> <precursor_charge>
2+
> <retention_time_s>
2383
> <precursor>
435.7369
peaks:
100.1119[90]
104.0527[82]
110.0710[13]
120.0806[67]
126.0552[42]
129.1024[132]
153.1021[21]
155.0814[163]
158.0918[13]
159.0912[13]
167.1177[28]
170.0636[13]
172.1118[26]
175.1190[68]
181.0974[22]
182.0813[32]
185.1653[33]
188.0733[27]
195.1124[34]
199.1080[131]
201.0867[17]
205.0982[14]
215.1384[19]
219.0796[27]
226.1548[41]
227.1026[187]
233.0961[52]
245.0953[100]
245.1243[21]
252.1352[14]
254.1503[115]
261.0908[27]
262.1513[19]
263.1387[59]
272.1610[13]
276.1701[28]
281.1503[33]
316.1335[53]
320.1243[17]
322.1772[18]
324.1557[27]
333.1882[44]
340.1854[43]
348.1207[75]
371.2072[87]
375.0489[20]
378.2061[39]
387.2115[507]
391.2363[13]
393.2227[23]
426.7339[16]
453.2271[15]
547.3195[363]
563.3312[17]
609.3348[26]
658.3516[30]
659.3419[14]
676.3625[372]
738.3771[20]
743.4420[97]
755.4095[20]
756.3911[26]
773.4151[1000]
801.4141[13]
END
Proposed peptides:
1. PPELTASR 99%
Modifications: none
Chemical formula: C37H63N11O13
Precursor error: -1.6 ppm
Matched intensity: 63%
Cleavages seen: 6 of 7
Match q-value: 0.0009
Measured neutral mass: 869.459 Da
Order taken from the database: L4-T5
Fragment ions: 773.4151 = y7 | 387.2115 = y7 2+ | 676.3625 = y6 | 547.3195 = y5 | 227.1026 = int(PE) | 199.1080 = int(PE-CO) | 175.1190 = y1 | 333.1882 = y3 | 340.1854 = int(PEL) | 378.2061 = y7-H2O 2+ | 195.1124 = b2 | 658.3516 = y6-H2O | 167.1177 = a2 | 324.1557 = b3 | 756.3911 = y7-NH3 | 245.1243 = y2-NH3 | 755.4095 = y7-H2O | 262.1513 = y2 | 215.1384 = int(LT) | 322.1772 = int(PEL-H2O) | 426.7339 = p-H2O 2+ | 659.3419 = y6-NH3 | 158.0918 = y1-NH3

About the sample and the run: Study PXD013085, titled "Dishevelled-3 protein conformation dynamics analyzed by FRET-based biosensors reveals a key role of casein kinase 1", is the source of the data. The sample analysed here came from Homo sapiens. Experimental condition: strain: HEK293; material: immunoprecipitated FLAG-DVL3 gel band from cells; genotype: FLAG-DVL3 overexpression; extract: in-gel trypsin/chymotrypsin digest, unenriched; method: nanoLC-MS/MS DDA HCD, 65 min gradient. Protein cleavage by trypsin. Fragmentation mode: HCD.